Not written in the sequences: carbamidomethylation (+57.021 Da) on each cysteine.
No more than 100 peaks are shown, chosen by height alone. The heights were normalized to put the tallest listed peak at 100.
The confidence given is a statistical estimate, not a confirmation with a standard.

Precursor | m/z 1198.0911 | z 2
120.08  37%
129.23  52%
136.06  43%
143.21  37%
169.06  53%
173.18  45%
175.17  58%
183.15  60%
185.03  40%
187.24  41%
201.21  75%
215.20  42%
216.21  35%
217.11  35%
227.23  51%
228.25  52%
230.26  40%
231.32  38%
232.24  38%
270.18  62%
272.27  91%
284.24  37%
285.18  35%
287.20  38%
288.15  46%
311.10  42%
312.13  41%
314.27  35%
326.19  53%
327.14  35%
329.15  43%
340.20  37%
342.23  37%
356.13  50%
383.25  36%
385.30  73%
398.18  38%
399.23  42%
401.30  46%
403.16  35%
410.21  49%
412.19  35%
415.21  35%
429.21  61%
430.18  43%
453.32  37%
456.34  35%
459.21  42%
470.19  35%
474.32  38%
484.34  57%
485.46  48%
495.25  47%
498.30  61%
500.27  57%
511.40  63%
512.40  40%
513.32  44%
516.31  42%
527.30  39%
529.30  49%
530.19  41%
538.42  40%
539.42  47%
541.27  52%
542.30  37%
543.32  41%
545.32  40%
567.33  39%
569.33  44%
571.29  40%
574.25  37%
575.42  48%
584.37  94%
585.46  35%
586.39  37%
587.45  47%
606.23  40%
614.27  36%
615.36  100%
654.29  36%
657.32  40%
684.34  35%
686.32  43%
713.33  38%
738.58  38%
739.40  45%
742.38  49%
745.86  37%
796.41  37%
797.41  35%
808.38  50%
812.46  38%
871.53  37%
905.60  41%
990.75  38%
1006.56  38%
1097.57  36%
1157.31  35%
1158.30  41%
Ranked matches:
* SLIDMSGGGTISGNVTYEDILPR, 99%
Elemental formula: C102H167N27O37S
Monoisotopic mass: 2394.1737 Da
Matched intensity: 15%
Bonds covered: 10 of 22
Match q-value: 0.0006
Protein: Putative radical SAM superfamily protein 1 (SPN3US_0163, G5DEQ6)
Species: Salmonella phage
Order taken from the database: S1-L2, M5-V15, E18-D19
Fragment ions: 136.06 = Imm-Y, 173.18 = a2, 175.17 = y1, 201.21 = b2, 272.27 = y2, 314.27 = b3, 385.30 = y3, 429.21 = b4, 498.30 = y4, 742.38 = y6, 905.60 = y7, 1006.56 = y8

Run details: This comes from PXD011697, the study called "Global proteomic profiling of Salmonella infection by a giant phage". Source organism: Salmonella phage SPN3US. Sample conditions: material: cells; medium: M9CA medium with glucose. Digestion protease: trypsin. Recorded on Orbitrap Fusion Lumos. Fragment m/z values are accurate only to about 0.5.